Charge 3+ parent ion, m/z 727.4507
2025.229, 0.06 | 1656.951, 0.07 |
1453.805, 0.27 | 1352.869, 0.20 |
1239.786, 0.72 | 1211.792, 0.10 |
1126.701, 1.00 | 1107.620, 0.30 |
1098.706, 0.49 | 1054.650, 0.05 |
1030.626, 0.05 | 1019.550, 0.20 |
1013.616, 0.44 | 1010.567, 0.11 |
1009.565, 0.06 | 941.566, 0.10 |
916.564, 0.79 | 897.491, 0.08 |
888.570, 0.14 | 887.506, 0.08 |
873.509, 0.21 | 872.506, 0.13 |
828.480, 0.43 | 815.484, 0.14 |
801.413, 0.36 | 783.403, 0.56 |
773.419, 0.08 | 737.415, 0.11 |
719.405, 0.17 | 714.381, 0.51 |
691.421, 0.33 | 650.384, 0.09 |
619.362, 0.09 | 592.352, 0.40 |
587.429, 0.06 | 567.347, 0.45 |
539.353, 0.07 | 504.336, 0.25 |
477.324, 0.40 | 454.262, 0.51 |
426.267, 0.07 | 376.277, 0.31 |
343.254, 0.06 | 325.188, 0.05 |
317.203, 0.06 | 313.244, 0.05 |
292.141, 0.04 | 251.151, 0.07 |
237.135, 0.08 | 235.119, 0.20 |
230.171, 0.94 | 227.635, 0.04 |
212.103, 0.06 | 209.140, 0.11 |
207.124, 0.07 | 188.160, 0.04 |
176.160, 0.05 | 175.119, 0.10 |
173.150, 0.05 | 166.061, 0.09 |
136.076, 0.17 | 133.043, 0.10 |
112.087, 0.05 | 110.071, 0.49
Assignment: [+229.1629]-K[+229.1629]QSNPLLIHVDTK[+229.1629]
Confidence: confident
Chemical formula: C90[13C]12H173N22[15N]3O26; Bonds covered: 10 of 12; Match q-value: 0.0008; Source protein: Prolyl endopeptidase (PREP, P48147); Protein positions: 665-677; Organism: Homo sapiens; Observed mass: 2179.330 Da; Stretches of unproven order: Q2-N4
Fragment matches:
110.071 → imm. H
209.140 → int. HV-CO
212.103 → int. NP
230.171 → intact tag
237.135 → int. HV
251.151 → int. IH
325.188 → int. NPL
376.277 → y1
477.324 → y2
587.429 → b1
592.352 → y3
691.421 → y4
828.480 → y5
888.570 → a4
916.564 → b4
941.566 → y6
1013.616 → b5
1054.650 → y7
1098.706 → a6
1126.701 → b6
1211.792 → a7
1239.786 → b7
1352.869 → b8

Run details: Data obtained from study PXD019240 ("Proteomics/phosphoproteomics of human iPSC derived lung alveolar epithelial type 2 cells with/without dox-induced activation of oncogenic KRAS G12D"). The sample was obtained from Homo sapiens. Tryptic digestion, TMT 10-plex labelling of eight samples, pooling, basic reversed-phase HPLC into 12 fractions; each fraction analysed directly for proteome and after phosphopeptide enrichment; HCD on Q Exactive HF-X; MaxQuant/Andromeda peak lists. Recorded for this sample: strain: iPSC line with NKX2-1 GFP and SFTPC tdTomato reporters; material: iPSC-derived alveolar epithelial type 2 cells; genotype: doxycycline-inducible KRAS G12D in AAVS1; extract: whole proteome; tmt mix: doxycycline vs vehicle. Digestion enzyme: trypsin. Which instrument? Q Exactive HF-X. Fragment peaks have been charge-reduced to 1+ wherever their charge could be determined.